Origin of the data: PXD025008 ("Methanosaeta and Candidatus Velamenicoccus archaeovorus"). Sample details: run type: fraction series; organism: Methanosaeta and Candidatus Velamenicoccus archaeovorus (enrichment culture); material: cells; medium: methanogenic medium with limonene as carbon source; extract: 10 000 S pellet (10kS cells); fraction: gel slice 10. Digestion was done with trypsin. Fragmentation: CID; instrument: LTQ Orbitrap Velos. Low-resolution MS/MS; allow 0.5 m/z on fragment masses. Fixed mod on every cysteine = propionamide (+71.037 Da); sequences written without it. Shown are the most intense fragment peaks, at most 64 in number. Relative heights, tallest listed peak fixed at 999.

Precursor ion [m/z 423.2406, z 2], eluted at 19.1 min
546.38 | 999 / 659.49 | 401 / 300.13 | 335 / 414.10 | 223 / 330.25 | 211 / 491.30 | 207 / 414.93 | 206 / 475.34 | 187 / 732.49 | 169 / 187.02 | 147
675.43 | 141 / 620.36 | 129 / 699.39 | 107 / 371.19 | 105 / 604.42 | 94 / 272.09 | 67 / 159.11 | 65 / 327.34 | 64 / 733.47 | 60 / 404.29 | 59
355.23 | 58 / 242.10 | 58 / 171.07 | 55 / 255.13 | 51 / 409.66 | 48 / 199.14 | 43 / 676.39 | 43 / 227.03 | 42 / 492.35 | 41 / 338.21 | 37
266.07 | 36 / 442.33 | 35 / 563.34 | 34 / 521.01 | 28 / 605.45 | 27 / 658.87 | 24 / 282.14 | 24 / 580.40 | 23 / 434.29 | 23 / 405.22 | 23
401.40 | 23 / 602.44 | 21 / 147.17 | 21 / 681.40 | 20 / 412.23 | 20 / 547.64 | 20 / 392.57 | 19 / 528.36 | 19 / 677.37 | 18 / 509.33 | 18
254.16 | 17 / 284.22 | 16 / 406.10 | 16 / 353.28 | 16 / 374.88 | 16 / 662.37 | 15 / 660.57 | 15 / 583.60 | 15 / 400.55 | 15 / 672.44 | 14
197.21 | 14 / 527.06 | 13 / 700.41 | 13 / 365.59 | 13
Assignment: DAIAASAVK
Match probability: 0.99
Alternatives: nothing close
Modified residues: none
Molecular formula: C36H64N10O13
Precursor error: +1.4 ppm
Explained intensity: 59%
Cleavages seen: 5 of 8
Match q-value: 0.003
Order taken from the database: D1-A2, S6-V8
Fragment ions: y1 = 147.17 | a2 = 159.11 | b2 = 187.02 | a3 = 272.09 | b3-H2O = 282.14 | b3 = 300.13 | y7 2+ = 330.25 | b4 = 371.19 | y4 = 404.29 | precursor-H2O 2+ = 414.10 | b5 = 442.33 | y5 = 475.34 | y6 = 546.38 | y7 = 659.49 | y7 M+1 = 660.57 | b8-H2O = 681.40 | b8 = 699.39 | b8 M+1 = 700.41